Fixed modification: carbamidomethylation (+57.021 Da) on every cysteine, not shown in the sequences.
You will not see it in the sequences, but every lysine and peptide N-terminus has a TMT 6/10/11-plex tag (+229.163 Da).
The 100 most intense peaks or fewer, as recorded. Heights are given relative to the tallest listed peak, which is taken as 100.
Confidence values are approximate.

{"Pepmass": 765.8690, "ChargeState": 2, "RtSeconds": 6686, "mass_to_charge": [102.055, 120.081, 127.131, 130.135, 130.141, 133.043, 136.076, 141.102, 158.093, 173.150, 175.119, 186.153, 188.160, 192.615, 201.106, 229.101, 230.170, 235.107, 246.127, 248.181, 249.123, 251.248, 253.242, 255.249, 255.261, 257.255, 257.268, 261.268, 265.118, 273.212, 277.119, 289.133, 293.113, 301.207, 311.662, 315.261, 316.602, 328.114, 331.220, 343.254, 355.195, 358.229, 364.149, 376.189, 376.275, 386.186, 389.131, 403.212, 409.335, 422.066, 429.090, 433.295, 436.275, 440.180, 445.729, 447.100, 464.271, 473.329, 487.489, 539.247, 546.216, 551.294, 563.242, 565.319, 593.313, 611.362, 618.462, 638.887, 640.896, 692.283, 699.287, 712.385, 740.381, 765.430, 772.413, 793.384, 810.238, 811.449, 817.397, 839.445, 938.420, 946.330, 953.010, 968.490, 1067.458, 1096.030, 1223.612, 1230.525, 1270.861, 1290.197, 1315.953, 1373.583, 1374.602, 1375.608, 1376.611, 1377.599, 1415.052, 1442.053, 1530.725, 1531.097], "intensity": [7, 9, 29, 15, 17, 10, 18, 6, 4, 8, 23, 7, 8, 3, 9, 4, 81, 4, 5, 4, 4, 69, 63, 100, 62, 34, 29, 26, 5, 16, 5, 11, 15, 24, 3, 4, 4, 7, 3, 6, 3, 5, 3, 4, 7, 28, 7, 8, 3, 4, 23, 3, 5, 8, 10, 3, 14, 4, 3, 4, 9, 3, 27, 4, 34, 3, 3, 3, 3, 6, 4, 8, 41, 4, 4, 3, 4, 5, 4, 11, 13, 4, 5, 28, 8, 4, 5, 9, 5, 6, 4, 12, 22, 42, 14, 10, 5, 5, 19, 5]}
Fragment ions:
102.055 → imm. E
120.081 → imm. F
127.131 → tag reporter
130.135 → tag reporter
130.141 → tag reporter
133.043 → imm. C(cam)
136.076 → imm. Y
158.093 → y1-NH3
175.119 → y1
230.170 → cleaved tag
273.212 → a1
289.133 → y2-NH3
301.207 → b1
386.186 → y3-NH3
389.131 → int CPM
403.212 → y3
436.275 → a2
440.180 → int YEF
464.271 → b2
539.247 → int YEFV
546.216 → y4-NH3
563.242 → y4
565.319 → a3
593.313 → b3
692.283 → y5
712.385 → a4
740.381 → b4
811.449 → a5
839.445 → b5
938.420 → y7
968.490 → b6
1067.458 → y8
1230.525 → y9
1530.725 → precursor
Suggested sequence: AYEFVECPMR (0.99)
Modifications: only the fixed ones; Calculated mass: 1529.7210 Da; Mass error: +1.6 ppm; Intensity explained: 43%; Bond coverage: 8 of 9; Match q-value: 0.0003; Neutral mass: 1529.723 Da; Stretches of unproven order: P8-M9

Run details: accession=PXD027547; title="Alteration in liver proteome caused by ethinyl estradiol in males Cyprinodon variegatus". The sample is from Cyprinodon variegatus. Sample details: run type: fraction series; material: liver; sex: male; TMT mix: 5 ethinyl estradiol 100 ng/L pools and 5 solvent control (DMSO) pools; time: 7 days exposure. The protease used was trypsin. The mass spectrometer was LTQ Orbitrap Elite.